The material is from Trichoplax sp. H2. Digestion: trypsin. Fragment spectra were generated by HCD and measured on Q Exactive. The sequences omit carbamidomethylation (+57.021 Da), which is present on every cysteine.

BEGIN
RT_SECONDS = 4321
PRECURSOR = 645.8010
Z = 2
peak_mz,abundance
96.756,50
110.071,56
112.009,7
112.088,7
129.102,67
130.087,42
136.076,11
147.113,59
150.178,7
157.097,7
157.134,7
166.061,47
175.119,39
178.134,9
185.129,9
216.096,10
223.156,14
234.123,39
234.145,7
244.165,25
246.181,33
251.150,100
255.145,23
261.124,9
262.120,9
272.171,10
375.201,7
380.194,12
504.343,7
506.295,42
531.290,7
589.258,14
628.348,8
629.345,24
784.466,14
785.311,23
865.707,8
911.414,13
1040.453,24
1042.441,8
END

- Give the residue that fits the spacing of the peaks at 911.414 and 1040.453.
  The gap amounts to 129.039; the matching residue is glutamate (E) at residue mass 129.043.

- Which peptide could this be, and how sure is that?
  LHECNMPYVK
Confidence: 99%

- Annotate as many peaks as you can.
  251.150 b2, 129.102 y1-18, 147.113 y1, 110.071 H immonium, 130.087 y1-17, 506.295 y4, 246.181 y2, 1040.453 y8, 785.311 b6, 589.258 y9^2+, 223.156 a2, 911.414 y7, 380.194 b3, 136.076 Y immonium, 261.124 PY internal

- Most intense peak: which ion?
  m/z 251.150 is assigned as b2, that is, the first 2 residues (LH), charge 1+.